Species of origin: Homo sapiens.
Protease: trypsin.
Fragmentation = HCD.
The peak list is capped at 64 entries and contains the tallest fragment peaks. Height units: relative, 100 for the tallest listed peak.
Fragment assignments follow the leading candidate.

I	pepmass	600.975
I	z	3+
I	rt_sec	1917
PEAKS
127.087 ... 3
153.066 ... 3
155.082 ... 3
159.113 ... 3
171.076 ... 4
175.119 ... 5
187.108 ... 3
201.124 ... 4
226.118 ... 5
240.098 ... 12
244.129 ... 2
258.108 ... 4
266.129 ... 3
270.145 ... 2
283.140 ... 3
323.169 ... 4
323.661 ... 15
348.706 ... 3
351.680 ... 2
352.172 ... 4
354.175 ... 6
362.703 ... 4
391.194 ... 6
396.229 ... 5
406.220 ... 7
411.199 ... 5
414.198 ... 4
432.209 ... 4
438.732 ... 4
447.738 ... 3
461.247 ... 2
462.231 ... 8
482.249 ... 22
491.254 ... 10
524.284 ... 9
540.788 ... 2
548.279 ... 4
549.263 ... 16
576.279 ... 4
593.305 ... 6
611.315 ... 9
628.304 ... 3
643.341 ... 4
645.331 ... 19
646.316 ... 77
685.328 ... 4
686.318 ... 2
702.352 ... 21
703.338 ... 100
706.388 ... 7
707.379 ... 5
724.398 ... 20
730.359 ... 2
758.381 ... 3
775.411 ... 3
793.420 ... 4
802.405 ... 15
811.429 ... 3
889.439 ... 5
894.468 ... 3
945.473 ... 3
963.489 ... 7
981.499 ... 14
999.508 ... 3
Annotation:
m/z 175.119: y1+
m/z 391.194: y3+
m/z 462.231: y4+
m/z 549.263: y5+
m/z 646.316: y6+
m/z 323.661: y6++
m/z 703.338: y7+
m/z 352.172: y7++
m/z 802.405: y8+
m/z 889.439: y9+
m/z 524.284: b5+
m/z 611.315: b6+
m/z 724.398: b7+
m/z 811.429: b8+
m/z 999.508: b10+
m/z 266.129: y5-H2O++
m/z 628.304: y6-H2O+
m/z 685.328: y7-H2O+
m/z 686.318: y7-NH3+
m/z 758.381: y15-H2O++
m/z 593.305: b6-H2O+
m/z 706.388: b7-H2O+
m/z 707.379: b7-NH3+
m/z 793.420: b8-H2O+
m/z 894.468: b9-H2O+
m/z 981.499: b10-H2O+
m/z 127.087: internal GP-CO
m/z 155.082: internal GP
m/z 159.113: internal SV-CO
m/z 187.108: internal SV
m/z 201.124: internal SI
m/z 226.118: internal PQ
m/z 244.129: internal SVG
m/z 283.140: internal GPQ
m/z 354.175: internal PQQ
m/z 411.199: internal GPQQ
Rank 1: IGPQQSISTSVGPSASQ(deam)R
Certainty: secure
Also possible: none
Monoisotopic mass: 1799.9014 Da | Matched intensity: 69% | Observed mass: 1799.903 Da